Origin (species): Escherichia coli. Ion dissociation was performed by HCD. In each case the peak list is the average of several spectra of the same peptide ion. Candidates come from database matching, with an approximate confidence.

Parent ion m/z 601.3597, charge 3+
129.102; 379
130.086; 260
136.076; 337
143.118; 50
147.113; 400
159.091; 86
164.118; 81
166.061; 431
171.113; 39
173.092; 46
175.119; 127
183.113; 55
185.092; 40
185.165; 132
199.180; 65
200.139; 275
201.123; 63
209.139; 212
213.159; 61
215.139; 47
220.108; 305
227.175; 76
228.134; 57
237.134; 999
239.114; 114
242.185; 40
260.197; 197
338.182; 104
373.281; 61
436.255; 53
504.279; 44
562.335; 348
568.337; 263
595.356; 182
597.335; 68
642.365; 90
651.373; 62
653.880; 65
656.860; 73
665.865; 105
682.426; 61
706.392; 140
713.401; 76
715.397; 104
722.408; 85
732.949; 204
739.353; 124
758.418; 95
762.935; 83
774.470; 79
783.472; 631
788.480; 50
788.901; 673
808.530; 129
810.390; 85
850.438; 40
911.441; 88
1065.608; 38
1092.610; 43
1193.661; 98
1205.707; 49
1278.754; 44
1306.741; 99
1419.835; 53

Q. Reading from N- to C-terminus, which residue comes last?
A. Lysine, K.

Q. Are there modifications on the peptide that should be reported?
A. None.

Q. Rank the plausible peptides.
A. VHTTANTIRPPLQLIK - 99%

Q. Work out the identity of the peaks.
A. 129.10 is y1-18, 130.09 is y1-17, 147.11 is y1, 173.09 is internal-TA, 199.18 is internal-LI-28, 209.14 is a2, 215.14 is internal-TI, 227.18 is internal-LI, 237.13 is b2, 239.11 is internal-HT, 242.19 is y2-18, 260.20 is y2, 338.18 is b3, 373.28 is y3, 436.26 is internal-PPLQ, 568.34 is y15^3+, 595.36 is prec-18^3+, 642.37 is b12-18^2+, 651.37 is b12^2+, 682.43 is y12^2+, 706.39 is b13-18^2+, 715.40 is b13^2+, 732.95 is y13^2+, 762.94 is b14-18^2+, 774.47 is y14-18^2+, 783.47 is y14^2+, 808.53 is y7